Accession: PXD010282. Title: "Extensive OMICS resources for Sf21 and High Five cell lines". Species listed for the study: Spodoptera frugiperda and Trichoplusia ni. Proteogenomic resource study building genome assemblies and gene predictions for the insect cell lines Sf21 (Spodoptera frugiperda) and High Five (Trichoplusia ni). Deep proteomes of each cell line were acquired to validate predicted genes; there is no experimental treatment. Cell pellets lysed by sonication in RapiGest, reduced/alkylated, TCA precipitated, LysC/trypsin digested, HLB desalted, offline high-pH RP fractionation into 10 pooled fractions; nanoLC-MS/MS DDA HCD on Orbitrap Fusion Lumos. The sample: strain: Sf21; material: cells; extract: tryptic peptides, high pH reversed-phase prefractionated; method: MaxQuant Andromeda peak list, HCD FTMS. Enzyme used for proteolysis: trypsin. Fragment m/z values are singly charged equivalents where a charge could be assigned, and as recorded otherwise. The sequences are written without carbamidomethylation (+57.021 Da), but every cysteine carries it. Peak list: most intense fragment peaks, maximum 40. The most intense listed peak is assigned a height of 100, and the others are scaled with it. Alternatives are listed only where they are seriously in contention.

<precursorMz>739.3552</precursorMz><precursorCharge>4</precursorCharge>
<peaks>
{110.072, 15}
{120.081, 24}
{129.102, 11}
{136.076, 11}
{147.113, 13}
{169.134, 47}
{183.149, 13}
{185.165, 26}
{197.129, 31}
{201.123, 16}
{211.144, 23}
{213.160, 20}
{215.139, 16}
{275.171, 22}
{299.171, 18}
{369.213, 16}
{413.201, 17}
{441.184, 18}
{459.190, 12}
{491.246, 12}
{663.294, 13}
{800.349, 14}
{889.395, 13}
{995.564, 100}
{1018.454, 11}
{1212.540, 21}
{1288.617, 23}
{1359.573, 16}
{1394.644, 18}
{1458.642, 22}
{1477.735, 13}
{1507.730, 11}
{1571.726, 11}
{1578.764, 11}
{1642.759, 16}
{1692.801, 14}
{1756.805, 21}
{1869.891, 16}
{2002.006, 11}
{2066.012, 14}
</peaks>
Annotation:
169.134: int(PV-CO)
197.129: int(PV)
185.165: int(VL-CO)
120.081: immonium F
1458.642: y14
275.171: y3
1212.540: y12
1756.805: y17
213.160: int(VL)
1394.644: y14-CH4SO
299.171: int(LNA)
413.201: b4-CH4SO
201.123: y2-NH3
1869.891: y18
215.139: a2
1642.759: y16
1359.573: y13
110.072: immonium H
800.349: y8
1692.801: y17-CH4SO
2066.012: y20
147.113: y1
663.294: y7
889.395: b8
491.246: y5
459.190: b4-H2O
1571.726: y15
129.102: y1-H2O
2002.006: y20-CH4SO
1507.730: y15-CH4SO
1018.454: y10
1578.764: y16-CH4SO
Best match: ELSM(+15.99)PVSEPVLNALVM(+15.99)GHAFHGDTDGAK - secure, 99%
Calculated mass: 2953.3950 Da
Precursor mass error: -1.1 ppm
Share of listed intensity explained: 72%
Cleavages seen: 14 of 27
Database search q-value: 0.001
Order not shown by the fragments: E1-E8, P9-V10, G17-H18, A19-F20, G22-D23, T24-D25, G26-A27